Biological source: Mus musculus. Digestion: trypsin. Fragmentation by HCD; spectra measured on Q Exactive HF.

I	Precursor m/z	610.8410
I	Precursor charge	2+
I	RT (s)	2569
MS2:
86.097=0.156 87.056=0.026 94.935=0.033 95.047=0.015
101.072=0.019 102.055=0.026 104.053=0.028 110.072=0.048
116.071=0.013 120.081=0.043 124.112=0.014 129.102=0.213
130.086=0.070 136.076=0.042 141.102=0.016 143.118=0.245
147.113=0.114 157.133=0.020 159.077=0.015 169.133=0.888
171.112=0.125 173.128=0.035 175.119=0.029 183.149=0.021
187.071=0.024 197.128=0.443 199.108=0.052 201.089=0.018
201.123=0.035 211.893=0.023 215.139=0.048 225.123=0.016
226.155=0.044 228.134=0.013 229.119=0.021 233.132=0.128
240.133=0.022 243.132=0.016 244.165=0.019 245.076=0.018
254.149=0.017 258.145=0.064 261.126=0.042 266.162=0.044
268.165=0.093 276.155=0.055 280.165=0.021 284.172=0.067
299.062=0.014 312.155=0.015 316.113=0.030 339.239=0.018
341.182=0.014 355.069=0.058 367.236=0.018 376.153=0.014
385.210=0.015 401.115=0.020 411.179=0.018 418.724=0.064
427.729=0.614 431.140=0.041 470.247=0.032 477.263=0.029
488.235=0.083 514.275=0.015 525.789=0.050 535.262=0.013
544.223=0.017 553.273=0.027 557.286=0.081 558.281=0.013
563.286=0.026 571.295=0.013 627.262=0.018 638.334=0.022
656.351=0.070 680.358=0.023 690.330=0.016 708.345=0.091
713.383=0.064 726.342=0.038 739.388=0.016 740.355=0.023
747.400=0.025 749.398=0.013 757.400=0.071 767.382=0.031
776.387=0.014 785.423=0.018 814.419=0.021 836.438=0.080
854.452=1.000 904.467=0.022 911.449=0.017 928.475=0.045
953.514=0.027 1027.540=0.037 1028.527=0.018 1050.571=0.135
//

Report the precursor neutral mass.
In daltons, 1219.667, from (m/z − 1.00728) × 2.

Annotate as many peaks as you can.
- 147.113: y1 +K
- 284.172: y2 +H
- 470.247: y3 +W
- 557.286: y4 +S
- 656.351: y5 +V
- 757.400: y6 +T
- 854.452: y7 +P
- 427.729: y7^2
- 953.514: y8 +V
- 477.263: y8^2
- 1050.571: y9 +P
- 525.789: y9^2
- 171.112: b2 +AV
- 268.165: b3 +P
- 367.236: b4 +V
- 129.102: y1-18
- 130.086: y1-17
- 266.162: y2-18
- 638.334: y5-18
- 739.388: y6-18
- 836.438: y7-18
- 418.724: y7-18^2
- 143.118: a2
- 339.239: a4
- 169.133: internal VP-28
- 173.128: internal TV-28
- 197.128: internal VP
- 199.108: internal PT
- 201.123: internal TV
- 385.210: internal PTVS
- 411.179: internal SWH
- 708.345: internal PTVSWH
- 110.072: Imm-H

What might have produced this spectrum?
AVPVPTVSWHK
ID confidence: confident
Another precursor seems to contribute: M[Oxidation]LDAEDIVNTPKPDEK [z=3] - b2 261.126, y2 276.155, b3 376.153, y4 488.235, y6 713.383, y8 928.475, y9 1027.540